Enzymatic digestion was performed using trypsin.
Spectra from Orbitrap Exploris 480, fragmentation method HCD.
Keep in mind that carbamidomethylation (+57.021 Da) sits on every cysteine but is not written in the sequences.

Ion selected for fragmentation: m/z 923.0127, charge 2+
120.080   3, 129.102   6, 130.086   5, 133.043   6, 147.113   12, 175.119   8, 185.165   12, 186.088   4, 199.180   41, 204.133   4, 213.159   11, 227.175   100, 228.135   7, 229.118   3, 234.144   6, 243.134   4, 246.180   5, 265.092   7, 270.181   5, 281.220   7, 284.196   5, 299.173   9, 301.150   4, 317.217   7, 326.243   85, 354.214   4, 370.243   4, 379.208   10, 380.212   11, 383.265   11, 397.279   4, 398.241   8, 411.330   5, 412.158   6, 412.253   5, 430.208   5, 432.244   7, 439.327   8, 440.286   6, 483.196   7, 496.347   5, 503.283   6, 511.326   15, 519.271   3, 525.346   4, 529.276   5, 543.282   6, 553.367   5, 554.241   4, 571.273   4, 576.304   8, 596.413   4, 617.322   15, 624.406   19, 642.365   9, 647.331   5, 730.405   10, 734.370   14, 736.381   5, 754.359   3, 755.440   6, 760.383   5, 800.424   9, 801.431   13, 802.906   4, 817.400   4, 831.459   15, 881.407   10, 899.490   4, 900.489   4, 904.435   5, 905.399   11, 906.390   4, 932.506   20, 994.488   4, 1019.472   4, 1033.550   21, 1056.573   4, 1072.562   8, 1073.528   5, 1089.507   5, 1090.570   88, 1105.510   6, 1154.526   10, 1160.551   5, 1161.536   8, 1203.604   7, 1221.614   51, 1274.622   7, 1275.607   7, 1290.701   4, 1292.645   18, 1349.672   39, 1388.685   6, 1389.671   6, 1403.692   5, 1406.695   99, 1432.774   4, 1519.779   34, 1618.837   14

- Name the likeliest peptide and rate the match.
  IIVLGGAMGTTTLNADAVK
P(correct): 99%

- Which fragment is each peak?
  227.175 [b2], 1406.695 [y15], 1090.570 [y11], 326.243 [b3], 1221.614 [y12], 199.180 [a2], 1349.672 [y14], 1519.779 [y16], 1033.550 [y10], 932.506 [y9], 624.406 [b7], 1292.645 [y13], 617.322 [y6], 831.459 [y8], 1618.837 [y17], 147.113 [y1], 185.165 [internal IV-CO], 213.159 [internal IV], 383.265 [internal IVLG], 730.405 [y7], 299.173 [internal LNA], 439.327 [b4], 1072.562 [y11-H2O], 1275.607 [y13-NH3], 432.244 [y4], 228.135 [internal LN], 1203.604 [y12-H2O], 1274.622 [y13-H2O], 317.217 [y3], 755.440 [b8], 503.283 [y5], 1388.685 [y15-H2O], 129.102 [y1-H2O], 1389.671 [y15-NH3], 760.383 [y16^2+], 411.330 [a4], 553.367 [b6], 246.180 [y2], 130.086 [y1-NH3], 270.181 [internal VLG], 496.347 [b5], 186.088 [internal NA], 596.413 [a7]

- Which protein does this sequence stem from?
  Large ribosomal subunit protein uL10 (rplJ, Q1MIF1, Rhizobium johnstonii), residues 103 to 121.

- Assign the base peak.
  Ion: b2. m/z: 227.175. Corresponds to the first 2 residues (II), charge 1+.

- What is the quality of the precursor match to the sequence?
  A theoretical m/z of 923.0111 puts the error at +1.7 ppm.